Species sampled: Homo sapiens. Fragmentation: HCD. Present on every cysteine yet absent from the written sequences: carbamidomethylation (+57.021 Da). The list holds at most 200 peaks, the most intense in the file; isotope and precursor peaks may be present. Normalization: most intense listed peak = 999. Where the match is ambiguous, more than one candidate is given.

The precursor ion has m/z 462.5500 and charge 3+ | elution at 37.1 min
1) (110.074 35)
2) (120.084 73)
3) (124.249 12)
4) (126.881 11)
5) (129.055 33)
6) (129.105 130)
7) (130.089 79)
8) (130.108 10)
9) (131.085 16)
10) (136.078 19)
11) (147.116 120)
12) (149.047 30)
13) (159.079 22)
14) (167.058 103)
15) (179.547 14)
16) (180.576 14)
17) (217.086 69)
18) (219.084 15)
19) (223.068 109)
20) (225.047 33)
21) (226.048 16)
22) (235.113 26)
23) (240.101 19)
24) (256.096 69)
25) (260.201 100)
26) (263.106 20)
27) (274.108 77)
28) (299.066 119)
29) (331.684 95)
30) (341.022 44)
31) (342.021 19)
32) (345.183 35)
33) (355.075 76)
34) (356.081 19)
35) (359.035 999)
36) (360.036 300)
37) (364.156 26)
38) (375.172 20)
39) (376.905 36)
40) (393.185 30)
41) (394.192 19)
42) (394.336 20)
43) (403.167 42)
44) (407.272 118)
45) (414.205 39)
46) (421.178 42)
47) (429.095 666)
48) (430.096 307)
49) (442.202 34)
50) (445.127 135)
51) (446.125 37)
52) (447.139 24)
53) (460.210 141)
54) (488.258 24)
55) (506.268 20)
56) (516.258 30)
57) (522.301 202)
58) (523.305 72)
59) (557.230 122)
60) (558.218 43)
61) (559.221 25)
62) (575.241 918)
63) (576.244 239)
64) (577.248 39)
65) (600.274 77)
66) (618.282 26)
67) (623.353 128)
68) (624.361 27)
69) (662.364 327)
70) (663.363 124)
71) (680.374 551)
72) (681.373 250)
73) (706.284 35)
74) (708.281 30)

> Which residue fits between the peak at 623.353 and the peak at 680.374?
The gap equals 57.021 and corresponds to glycine (G), which has a residue mass of 57.021.

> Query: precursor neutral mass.
Result 1384.628 Da; calc: (m/z − 1.00728) × 3.

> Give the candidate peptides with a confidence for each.
KSEDDMGTDFIK - near certain

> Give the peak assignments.
147.116 -> y(1)+ | 260.201 -> y(2)+ | 407.272 -> y(3)+ | 522.301 -> y(4)+ | 623.353 -> y(5)+ | 680.374 -> y(6)+ | 345.183 -> b(3)+ | 460.210 -> b(4)+ | 575.241 -> b(5)+ | 706.284 -> b(6)+ | 129.105 -> y(1)-H2O+ | 130.089 -> y(1)-NH3+ | 662.364 -> y(6)-H2O+ | 331.684 -> y(6)-H2O++ | 442.202 -> b(4)-H2O+ | 557.230 -> b(5)-H2O+ | 558.218 -> b(5)-NH3+ | 131.085 -> int GT-CO | 159.079 -> int GT | 217.086 -> int SE | 235.113 -> int DF-CO | 256.096 -> int GTD-H2O | 263.106 -> int DF | 274.108 -> int GTD | 364.156 -> int TDF | 421.178 -> int GTDF | 120.084 -> F immonium | 130.108 -> y(1)-H2O+ isotope | 523.305 -> y(4)+ isotope | 559.221 -> b(5)-NH3+ isotope | 576.244 -> b(5)+ isotope | 577.248 -> b(5)+ 2nd isotope | 624.361 -> y(5)+ isotope | 663.363 -> y(6)-H2O+ isotope | 681.373 -> y(6)+ isotope

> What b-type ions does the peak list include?
b3, b4, b5 and b6.